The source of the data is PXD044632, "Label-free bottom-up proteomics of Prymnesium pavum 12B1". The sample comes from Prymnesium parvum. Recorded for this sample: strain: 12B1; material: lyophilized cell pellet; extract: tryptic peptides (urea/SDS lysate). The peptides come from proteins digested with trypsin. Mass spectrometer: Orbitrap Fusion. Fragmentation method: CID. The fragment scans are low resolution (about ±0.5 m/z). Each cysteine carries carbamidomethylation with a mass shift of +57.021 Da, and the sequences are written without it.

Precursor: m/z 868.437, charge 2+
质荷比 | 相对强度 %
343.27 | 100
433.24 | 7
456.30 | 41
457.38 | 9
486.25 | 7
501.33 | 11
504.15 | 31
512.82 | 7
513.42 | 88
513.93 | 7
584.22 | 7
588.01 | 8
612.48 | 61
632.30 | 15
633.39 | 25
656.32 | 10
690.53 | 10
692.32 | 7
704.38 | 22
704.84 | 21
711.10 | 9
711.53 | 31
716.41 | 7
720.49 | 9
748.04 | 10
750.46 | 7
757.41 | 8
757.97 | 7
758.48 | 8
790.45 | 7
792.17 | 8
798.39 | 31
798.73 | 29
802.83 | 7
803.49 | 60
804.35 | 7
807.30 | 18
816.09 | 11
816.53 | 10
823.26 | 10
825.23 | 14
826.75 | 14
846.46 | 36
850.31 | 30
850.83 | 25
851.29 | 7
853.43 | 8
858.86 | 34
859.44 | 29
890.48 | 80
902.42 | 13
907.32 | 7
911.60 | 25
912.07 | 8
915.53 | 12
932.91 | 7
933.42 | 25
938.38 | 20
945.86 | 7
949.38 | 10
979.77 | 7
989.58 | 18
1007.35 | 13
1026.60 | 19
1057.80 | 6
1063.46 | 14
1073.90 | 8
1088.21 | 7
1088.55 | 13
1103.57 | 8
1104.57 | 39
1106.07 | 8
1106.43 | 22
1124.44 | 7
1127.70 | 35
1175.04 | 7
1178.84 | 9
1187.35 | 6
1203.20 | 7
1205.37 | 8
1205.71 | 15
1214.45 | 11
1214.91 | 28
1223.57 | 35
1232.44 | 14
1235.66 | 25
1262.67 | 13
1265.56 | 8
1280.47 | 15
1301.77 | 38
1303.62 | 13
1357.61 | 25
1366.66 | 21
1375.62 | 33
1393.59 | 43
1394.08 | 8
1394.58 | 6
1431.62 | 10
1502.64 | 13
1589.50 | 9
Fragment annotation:
- 343.27: y3 +PVK
- 456.30: y4 +L
- 513.42: y5 +G
- 612.48: y6 +V
- 711.53: y7 +V
- 798.39: y8 +S
- 911.60: y9 +L
- 1026.60: y10 +D
- 1127.70: y11 +T
- 1301.77: y13 +SS
- 825.23: b8
- 938.38: b9 +L
- 1124.44: b11 +SV
- 1223.57: b12 +V
- 1280.47: b13 +G
- 1393.59: b14 +L
- 750.46: y15-H2O++
- 504.15: b5-H2O
- 692.32: b7-H2O
- 807.30: b8-H2O
- 1007.35: b10-H2O
- 1106.43: b11-H2O
- 1262.67: b13-H2O
- 1375.62: b14-H2O
- 859.44: precursor-H2O++
- 457.38: y4 isotope
Candidates: {"MSSESSTDLSVVGLPVK": "very strong, 99%"}
Elemental formula: C73H126N18O28S
Intensity explained: 43%
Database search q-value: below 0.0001
Protein's organism: Prymnesium parvum